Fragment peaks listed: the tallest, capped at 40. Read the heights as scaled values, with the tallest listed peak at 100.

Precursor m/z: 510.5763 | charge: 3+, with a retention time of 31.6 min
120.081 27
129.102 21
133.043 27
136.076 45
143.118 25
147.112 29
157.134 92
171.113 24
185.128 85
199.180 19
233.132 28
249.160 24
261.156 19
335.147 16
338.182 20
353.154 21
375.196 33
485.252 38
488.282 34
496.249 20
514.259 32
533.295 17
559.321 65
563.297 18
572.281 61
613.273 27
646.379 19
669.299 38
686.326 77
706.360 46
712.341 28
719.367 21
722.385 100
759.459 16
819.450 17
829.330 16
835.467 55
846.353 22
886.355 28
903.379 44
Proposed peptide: IGAQSGLGC(cam)NSFRY (very high)
PTMs: carbamidomethylation on C9; Elemental formula: C65H100N20O21S; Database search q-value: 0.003; Source protein: Natriuretic peptides A (NPPA, P01160); Residues: 138-151; Protein's organism: Homo sapiens; Observed mass: 1528.707 Da
Peak labels: y2 +RY (338.18); y3 +F (485.25); y4 +S (572.28); y5 +N (686.33); y6 +C(cam) (846.35); y7 +G (903.38); b2 +IG (171.11); b6 (514.26); y5-NH3 (669.30); y6-NH3 (829.33); y7-NH3 (886.36); b6-H2O (496.25); a2 (143.12); immonium F (120.08); immonium C(cam) (133.04); immonium Y (136.08)

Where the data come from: The protease used was trypsin. Acquired on Q Exactive HF with HCD.